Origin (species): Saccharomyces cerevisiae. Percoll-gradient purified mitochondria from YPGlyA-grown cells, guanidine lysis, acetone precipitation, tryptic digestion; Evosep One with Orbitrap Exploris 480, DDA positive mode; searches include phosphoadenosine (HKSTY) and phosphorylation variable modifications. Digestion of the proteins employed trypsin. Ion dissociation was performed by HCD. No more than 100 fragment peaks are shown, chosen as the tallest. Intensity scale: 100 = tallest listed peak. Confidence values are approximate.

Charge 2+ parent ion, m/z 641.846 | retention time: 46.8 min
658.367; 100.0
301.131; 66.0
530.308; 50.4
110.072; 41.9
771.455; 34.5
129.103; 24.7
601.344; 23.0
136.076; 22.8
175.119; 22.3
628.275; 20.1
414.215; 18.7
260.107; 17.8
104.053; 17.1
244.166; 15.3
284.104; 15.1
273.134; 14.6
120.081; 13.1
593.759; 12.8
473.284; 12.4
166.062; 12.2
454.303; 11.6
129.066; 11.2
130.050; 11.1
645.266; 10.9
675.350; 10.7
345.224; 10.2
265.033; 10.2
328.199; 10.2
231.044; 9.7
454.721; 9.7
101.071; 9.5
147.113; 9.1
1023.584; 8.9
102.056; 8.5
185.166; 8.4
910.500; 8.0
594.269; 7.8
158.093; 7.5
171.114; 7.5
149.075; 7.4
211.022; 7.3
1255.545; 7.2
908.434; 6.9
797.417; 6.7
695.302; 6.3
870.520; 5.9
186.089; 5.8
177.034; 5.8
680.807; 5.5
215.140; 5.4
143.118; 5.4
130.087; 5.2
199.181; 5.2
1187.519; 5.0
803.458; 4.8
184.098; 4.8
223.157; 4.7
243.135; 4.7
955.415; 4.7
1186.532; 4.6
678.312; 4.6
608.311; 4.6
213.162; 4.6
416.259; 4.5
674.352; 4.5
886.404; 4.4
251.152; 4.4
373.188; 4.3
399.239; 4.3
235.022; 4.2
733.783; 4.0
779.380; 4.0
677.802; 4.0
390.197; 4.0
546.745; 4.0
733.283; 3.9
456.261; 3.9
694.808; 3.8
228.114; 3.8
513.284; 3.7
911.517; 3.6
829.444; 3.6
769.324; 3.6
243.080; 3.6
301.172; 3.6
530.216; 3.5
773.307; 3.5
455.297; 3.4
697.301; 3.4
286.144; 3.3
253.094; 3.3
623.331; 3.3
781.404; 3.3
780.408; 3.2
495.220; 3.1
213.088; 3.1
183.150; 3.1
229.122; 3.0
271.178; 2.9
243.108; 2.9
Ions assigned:
147.113 → y1 +K
244.166 → y2 +P
454.303 → y4 +PL
797.417 → y7 +NND
910.500 → y8 +L
1023.584 → y9 +L
260.107 → b2 +MQ
373.188 → b3 +L
129.103 → y1-H2O
130.087 → y1-NH3
243.080 → b2-NH3
908.434 → b8-H2O
101.071 → immonium Q
104.053 → immonium M
Best candidate: MQLLNNDPLPK 90%
Matched intensity: 15% | Bonds covered: 6 of 10 | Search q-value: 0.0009 | Taxon: Saccharomyces cerevisiae | Precursor neutral mass: 1281.677 Da | Order not fixed by the main ion series: M1-Q2, N5-D7, P8-L9